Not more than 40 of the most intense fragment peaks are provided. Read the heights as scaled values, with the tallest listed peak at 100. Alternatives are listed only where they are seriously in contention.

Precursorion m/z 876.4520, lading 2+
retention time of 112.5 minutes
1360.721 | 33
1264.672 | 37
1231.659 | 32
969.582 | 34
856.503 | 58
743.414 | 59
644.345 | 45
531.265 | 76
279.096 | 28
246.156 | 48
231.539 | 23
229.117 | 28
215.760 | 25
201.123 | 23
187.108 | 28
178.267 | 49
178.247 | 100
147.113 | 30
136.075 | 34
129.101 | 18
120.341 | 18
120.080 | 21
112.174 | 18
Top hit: DYIEDFLLVIGGNQR
Reliability: high
Elemental formula: C79H122N20O25; Theoretical neutral mass: 1750.8890 Da; Matched intensity: 49%; Backbone bonds with an ion: 8 of 14; Order not fixed by the main ion series: D1-Y2, D5-F6, G11-R15
Peaks accounted for: 120.080 [imm(F)], 136.075 [imm(Y)], 279.096 [b2], 531.265 [y5], 644.345 [y6], 743.414 [y7], 856.503 [y8], 969.582 [y9], 1231.659 [y11], 1360.721 [y12]

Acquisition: Recorded for this sample: organism: Saccharomyces cerevisiae. The sample was digested using trypsin. MS2 fragmentation method: HCD.